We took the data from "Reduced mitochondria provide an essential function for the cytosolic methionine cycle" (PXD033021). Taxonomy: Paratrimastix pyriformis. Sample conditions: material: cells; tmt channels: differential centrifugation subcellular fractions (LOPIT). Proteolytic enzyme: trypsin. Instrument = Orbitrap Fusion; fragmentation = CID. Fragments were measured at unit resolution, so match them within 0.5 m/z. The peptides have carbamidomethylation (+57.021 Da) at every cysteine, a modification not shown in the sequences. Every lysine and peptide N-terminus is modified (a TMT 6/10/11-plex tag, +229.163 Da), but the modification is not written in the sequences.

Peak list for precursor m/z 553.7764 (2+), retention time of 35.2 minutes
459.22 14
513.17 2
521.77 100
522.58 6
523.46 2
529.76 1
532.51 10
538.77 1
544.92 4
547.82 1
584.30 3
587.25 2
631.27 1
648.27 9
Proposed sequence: NDQPTM(+15.99)R
P(correct): 0.90
Mods: oxidation on M6 | Molecular formula: C41[13C]4H76N13[15N]O16S | Theoretical neutral mass: 1105.5389 Da | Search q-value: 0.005 | Source protein: Pyruvate:ferredoxin oxidoreductase (PAPYR_12211, A0ABQ8U3W5)
Fragment matches: b2 = 459.22; precursor-H2O++ = 544.92; y5 = 648.27